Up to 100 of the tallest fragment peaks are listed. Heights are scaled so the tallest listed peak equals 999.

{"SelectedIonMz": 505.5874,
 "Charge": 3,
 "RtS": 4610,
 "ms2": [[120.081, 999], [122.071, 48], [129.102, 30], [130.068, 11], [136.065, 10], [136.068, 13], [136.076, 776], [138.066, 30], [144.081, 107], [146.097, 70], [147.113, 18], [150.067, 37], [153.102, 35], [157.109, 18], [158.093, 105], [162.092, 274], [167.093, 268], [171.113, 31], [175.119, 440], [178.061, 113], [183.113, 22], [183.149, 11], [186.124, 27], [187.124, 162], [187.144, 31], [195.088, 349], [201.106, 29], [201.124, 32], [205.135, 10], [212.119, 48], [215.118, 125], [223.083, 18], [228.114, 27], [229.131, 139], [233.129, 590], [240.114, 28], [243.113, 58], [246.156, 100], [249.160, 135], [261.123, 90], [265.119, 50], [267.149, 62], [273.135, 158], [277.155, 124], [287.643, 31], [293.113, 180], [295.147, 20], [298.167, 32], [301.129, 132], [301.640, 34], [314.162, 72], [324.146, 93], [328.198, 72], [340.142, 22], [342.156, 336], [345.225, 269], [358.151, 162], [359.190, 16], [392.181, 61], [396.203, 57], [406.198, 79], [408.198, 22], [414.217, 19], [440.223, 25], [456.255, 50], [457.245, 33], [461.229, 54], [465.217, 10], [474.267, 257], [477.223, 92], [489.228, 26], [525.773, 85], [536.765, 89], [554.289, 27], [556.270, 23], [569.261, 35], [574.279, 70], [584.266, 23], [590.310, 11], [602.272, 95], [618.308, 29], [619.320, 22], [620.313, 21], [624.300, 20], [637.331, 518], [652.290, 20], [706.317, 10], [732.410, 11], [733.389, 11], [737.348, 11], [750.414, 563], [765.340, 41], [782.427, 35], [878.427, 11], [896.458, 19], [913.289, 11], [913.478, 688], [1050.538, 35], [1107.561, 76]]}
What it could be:
- [+42.0106]-AFFGHYLYEVAR (confidence 90%)
Mods: acetylation on the N-terminus
Formula: C74H99N17O18
Calculated monoisotopic mass: 1513.7354 Da
Error: +3.3 ppm
Share of listed intensity explained: 80%
Bond coverage: 10 of 11
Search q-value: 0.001
Precursor neutral mass: 1513.740 Da
Peak labels: {"175.119": "y1", "246.156": "y2", "345.225": "y3", "474.267": "y4", "637.331": "y5", "750.414": "y6", "913.478": "y7", "457.245": "y7(2+)", "1050.538": "y8", "525.773": "y8(2+)", "1107.561": "y9", "554.289": "y9(2+)", "261.123": "b2", "465.217": "b4", "602.272": "b5", "301.640": "b5(2+)", "765.340": "b6", "878.427": "b7", "157.109": "y1-H2O", "158.093": "y1-NH3", "229.131": "y2-NH3", "328.198": "y3-NH3", "456.255": "y4-H2O", "619.320": "y5-H2O", "732.410": "y6-H2O", "733.389": "y6-NH3", "896.458": "y7-NH3", "243.113": "b2-H2O", "584.266": "b5-H2O", "233.129": "a2", "574.279": "a5", "167.093": "internal GH-CO", "171.113": "internal VA", "195.088": "internal GH", "249.160": "internal YL-CO", "265.119": "internal YE-CO", "267.149": "internal FF-CO", "273.135": "internal HY-CO", "277.155": "internal YL", "293.113": "internal YE", "295.147": "internal FF", "301.129": "internal HY", "342.156": "internal FGH", "358.151": "internal GHY", "392.181": "internal YEV", "406.198": "internal LYE", "414.217": "internal HYL", "489.228": "internal FFGH", "569.261": "internal YLYE", "120.081": "imm(F)", "136.076": "imm(Y)"}

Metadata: The proteins were cleaved with trypsin. Spectra from Q Exactive, fragmentation method HCD.